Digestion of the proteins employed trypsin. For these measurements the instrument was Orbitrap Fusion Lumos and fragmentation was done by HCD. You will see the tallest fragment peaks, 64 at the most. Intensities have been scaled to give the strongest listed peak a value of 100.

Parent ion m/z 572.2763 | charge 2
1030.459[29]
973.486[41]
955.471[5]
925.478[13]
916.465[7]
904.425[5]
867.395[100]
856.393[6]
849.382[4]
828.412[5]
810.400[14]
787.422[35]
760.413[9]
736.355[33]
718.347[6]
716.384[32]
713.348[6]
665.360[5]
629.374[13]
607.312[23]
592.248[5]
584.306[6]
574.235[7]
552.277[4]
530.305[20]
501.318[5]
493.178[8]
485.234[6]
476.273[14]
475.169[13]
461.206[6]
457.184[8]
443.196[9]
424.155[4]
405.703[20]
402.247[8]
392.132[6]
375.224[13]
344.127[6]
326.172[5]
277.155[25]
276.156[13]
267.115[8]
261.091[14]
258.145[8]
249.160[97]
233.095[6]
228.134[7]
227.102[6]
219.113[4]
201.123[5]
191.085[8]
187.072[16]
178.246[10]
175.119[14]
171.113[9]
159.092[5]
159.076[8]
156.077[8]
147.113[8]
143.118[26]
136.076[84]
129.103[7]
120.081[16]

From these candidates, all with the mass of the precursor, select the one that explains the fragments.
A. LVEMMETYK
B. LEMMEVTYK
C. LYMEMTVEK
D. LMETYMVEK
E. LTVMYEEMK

Result: C, LYMEMTVEK. Matched b and y fragment ions: 2 for A, 2 for B, 9 for C, 4 for D and 2 for E.

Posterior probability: 99%
Ions assigned: {"129.103": "y1-H2O", "136.076": "immonium Y", "147.113": "y1", "201.123": "TV internal", "233.095": "MT internal", "249.160": "a2", "258.145": "y2-H2O", "261.091": "ME internal", "276.156": "y2", "277.155": "b2", "375.224": "y3", "392.132": "MEM internal", "424.155": "YME internal", "461.206": "EMTV internal", "476.273": "y4", "493.178": "MEMT internal", "607.312": "y5", "718.347": "y6-H2O", "736.355": "y6", "849.382": "y7-H2O", "867.395": "y7", "1030.459": "y8"}
Likely also present: GLGEAWQQVR, 2+, precursor 572.30. Ions: b2 171.113, y1 175.119, b3 228.134, y3 402.247, y4 530.305, y5 716.384, y6 787.422, y7 916.465, y8 973.486